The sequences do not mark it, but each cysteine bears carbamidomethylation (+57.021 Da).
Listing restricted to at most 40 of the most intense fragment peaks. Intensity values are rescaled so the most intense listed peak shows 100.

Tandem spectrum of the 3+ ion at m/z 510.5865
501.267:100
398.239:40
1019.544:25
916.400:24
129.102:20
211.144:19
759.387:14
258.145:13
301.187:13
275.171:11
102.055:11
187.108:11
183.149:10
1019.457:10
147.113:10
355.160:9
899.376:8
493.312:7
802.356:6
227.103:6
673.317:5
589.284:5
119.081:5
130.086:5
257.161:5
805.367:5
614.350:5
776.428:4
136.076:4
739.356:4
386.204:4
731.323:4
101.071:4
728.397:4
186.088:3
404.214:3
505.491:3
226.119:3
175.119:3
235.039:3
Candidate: ANKTEEENIPEQK
ID confidence: almost certain
Mods: none; Chemical formula: C63H104N18O26; Error: +0.5 ppm; Matched intensity: 64%; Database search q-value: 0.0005; Order not fixed by the main ion series: A1-N2, K3-E6
Explained peaks:
y1 +K: 147.11
y2 +Q: 275.17
y3 +E: 404.21
y4 +P: 501.27
y5 +I: 614.35
y6 +N: 728.40
b2 +AN: 186.09
b6: 673.32
b7 +E: 802.36
b8 +N: 916.40
y1-H2O: 129.10
y1-NH3: 130.09
y2-H2O: 257.16
y2-NH3: 258.15
y3-H2O: 386.20
b8-NH3: 899.38
int IP-CO: 183.15
int IP: 211.14
int PE: 227.10
int PEQ: 355.16
imm(Q): 101.07
imm(E): 102.06

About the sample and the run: This sample is of Nicotiana benthamiana origin. The sample: material: leaf nuclear fractions and isolated Cajal bodies; extract: fluorescence-activated sorted nuclei and particles, crosslink reversed; method: label-free, Orbitrap Exploris 480, top20 HCD; pooled peak list. Proteins were digested with trypsin. Fragments with a clear isotope pattern were recalculated as singly charged ions.